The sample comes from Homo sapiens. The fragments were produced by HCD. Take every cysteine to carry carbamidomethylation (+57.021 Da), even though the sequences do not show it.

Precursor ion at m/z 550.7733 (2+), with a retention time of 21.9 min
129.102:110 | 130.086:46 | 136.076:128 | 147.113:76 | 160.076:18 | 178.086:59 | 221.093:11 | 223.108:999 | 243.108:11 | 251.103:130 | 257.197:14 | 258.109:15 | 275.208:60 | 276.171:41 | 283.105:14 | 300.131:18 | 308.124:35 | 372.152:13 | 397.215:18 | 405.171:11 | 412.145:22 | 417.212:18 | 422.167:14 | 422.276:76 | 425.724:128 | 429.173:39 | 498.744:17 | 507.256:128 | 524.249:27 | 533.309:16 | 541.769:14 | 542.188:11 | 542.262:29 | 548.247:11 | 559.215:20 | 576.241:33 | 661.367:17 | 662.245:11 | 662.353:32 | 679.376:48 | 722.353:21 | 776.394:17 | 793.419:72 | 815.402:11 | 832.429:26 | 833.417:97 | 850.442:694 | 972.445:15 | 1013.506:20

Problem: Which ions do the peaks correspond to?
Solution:
* 129.10 = y1-18
* 130.09 = y1-17
* 136.08 = immonium Y
* 147.11 = y1
* 221.09 = int YG
* 223.11 = a2
* 243.11 = int NQ
* 251.10 = b2
* 257.20 = y2-18
* 258.11 = int QE
* 275.21 = y2
* 276.17 = int FK
* 300.13 = int GNQ
* 308.12 = b3
* 372.15 = int NQE
* 397.22 = y6(2+)
* 417.21 = y7-17(2+)
* 422.17 = b4
* 422.28 = y3
* 425.72 = y7(2+)
* 429.17 = int GNQE
* 498.74 = y8-17(2+)
* 507.26 = y8(2+)
* 533.31 = y4-18
* 541.77 = prec-18(2+)
* 542.26 = prec-17(2+)
* 661.37 = y5-18
* 662.25 = b6-17
* 662.35 = y5-17
* 679.38 = y5
* 776.39 = y6-17
* 793.42 = y6
* 832.43 = y7-18
* 833.42 = y7-17
* 850.44 = y7
* 1013.51 = y8

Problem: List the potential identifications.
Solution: SYGNQEFKK [very high, 99%]

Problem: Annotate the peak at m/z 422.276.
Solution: The annotation at m/z 422.276 is y3, which stands for the last 3 residues (FKK), charge 1+.

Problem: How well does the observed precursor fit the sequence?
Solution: The m/z calculates to 550.7722, so the error is +2.0 ppm.

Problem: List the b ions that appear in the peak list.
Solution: b2, b3 and b4.

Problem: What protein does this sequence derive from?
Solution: 1-acyl-sn-glycerol-3-phosphate acyltransferase gamma (AGPAT3, Q9NRZ7), residues 366 to 374.